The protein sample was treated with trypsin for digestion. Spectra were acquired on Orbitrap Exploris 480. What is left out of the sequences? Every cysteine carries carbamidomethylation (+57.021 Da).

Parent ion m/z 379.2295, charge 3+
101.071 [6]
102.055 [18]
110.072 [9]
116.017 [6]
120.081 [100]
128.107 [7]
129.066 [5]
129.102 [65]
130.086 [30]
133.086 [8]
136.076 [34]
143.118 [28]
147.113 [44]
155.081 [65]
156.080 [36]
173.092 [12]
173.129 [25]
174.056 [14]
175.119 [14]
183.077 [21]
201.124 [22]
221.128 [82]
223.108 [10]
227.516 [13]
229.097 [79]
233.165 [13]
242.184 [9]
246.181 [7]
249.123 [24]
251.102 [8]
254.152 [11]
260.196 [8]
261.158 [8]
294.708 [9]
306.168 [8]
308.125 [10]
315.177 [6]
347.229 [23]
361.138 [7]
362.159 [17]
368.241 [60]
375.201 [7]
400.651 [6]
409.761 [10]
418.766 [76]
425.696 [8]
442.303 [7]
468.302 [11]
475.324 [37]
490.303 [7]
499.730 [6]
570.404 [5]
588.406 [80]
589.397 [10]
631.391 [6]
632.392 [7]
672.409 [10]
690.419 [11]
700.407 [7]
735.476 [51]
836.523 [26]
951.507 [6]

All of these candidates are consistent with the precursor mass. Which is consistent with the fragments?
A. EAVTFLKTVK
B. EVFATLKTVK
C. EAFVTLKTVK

Answer: A
The matched b and y ions number 11 for A, 6 for B and 7 for C.

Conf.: 99%
Labelled peaks: 120.081 Imm-F; 221.128 internal-TF-28; 588.406 y5; 418.766 y7^2; 129.102 y1-18; 368.241 y6^2; 735.476 y6; 147.113 y1; 475.324 y4; 130.086 y1-17; 836.523 y7; 173.129 internal-VT-28; 249.123 internal-TF; 347.229 y3; 201.124 internal-VT; 183.077 b2-18; 102.055 a1; 233.165 internal-FL-28; 173.092 a2; 468.302 y8^2; 409.761 y7-18^2; 242.184 internal-LK; 294.708 y5^2; 261.158 internal-FL; 246.181 y2; 490.303 internal-TFLK; 442.303 internal-LKTV